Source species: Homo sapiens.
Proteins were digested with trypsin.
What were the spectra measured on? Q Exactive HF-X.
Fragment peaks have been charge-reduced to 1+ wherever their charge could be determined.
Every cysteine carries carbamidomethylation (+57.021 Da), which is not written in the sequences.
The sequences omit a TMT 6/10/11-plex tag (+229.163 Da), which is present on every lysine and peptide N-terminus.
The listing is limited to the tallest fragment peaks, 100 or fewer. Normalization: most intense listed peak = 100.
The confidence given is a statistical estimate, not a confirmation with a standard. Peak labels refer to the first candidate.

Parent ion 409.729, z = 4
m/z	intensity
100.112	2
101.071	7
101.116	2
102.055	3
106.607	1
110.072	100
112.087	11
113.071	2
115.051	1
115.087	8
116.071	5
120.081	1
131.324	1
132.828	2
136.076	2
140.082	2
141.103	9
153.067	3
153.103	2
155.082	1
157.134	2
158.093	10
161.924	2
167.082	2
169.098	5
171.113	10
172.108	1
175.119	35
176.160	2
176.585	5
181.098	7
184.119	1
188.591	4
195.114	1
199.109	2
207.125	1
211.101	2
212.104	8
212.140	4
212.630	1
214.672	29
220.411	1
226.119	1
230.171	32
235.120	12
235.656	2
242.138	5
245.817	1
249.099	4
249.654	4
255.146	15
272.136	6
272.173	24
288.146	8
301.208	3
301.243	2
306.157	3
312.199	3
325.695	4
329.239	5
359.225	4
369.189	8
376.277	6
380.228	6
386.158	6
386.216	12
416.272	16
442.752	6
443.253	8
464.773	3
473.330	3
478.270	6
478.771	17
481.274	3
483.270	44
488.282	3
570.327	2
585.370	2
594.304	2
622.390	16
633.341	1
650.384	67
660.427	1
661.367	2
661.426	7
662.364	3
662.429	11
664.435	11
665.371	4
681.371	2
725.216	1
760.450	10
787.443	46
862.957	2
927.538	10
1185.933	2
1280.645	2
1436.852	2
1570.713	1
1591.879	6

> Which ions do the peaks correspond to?
y(1)	175.119
y(2)	272.173
y(3)	386.216
y(4)	483.270
y(4)^2	242.138
y(6)	681.371
b(1)	329.239
b(2)	416.272
b(4)	650.384
b(4)^2	325.695
b(5)	787.443
b(6)^2	442.752
b(7)^2	478.270
y(1)-17	158.093
y(2)-17	255.146
y(3)-17	369.189
a(1)	301.243
a(4)	622.390
PA-28 internal	141.103
PA internal	169.098
PT-28 internal	171.113
PT-18 internal	181.098
PT internal	199.109
PH-28 internal	207.125
PN internal	212.104
PH internal	235.120
HPA internal	306.157
H immonium	110.072
R-17 immonium	112.087
whole tag	230.171

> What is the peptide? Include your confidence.
VSPHHPAPTPNPR
Est. probability: 99%

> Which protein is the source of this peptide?
Runt-related transcription factor 1 (RUNX1, Q01196), residues 211 to 223.

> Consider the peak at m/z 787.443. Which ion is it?
m/z 787.443 = b(5); the first 5 residues (VSPHH), charge 1+.

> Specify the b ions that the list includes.
b1, b2, b4, b5, b6 and b7.